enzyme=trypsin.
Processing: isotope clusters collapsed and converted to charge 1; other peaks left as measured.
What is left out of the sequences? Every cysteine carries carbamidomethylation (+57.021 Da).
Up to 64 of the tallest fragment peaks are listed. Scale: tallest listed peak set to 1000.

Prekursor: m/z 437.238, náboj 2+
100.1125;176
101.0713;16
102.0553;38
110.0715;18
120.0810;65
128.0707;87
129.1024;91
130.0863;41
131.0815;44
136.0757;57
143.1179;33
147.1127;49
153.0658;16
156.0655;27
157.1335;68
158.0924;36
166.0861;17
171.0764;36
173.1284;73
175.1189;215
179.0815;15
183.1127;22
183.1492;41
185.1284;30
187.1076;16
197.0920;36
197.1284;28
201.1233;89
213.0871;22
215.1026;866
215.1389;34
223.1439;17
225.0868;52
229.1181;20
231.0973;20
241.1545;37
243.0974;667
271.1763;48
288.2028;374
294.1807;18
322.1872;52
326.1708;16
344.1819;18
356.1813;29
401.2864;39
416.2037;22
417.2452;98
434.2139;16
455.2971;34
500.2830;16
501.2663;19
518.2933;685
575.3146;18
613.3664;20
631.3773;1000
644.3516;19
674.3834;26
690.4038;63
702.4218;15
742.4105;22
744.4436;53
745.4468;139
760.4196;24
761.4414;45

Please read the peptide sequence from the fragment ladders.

A precursor at m/z 437.238 with charge 2+ means a neutral mass of 872.461 Da.

y ladder as read from the C-terminus, with water plus a proton (19.018) as the base:
y1 175.1189: +156.1011 = R
y2 288.2028: +113.0839 = L/I
y3 417.2452: +129.0424 = E
y4 518.2933: +101.0481 = T
y5 631.3773: +113.0840 = L/I
y6 760.4196: +129.0423 = E
Subtract the last y ion from the whole peptide (MH+): 113.05 = S with the terminal +26.02

The b series goes from the N-terminus, and its starting value is a proton (1.007):
b2 243.0974: +242.0901 = a mass that would fit N + Q
b3 356.1813: +113.0839 = L/I

The sequence assigned to this spectrum is (+26.02)-SEITELR, and its computed mass is 872.460 Da. The mass differences alone cannot distinguish L from I.

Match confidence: 0.85
Fragment matches:
y1: 175.1189
y2: 288.2028
y3: 417.2452
y4: 518.2933
y5: 631.3773
y6: 760.4196
b2: 243.0974
b3: 356.1813
y1-NH3: 158.0924
y2-NH3: 271.1763
y4-H2O: 500.2830
y4-NH3: 501.2663
y5-H2O: 613.3664
y6-H2O: 742.4105
b2-H2O: 225.0868
a2: 215.1026
internal IT-H2O: 197.1284
internal TE-H2O: 213.0871
internal IT: 215.1389
internal TE: 231.0973
internal EIT-H2O: 326.1708
internal EIT: 344.1819
imm. E: 102.0553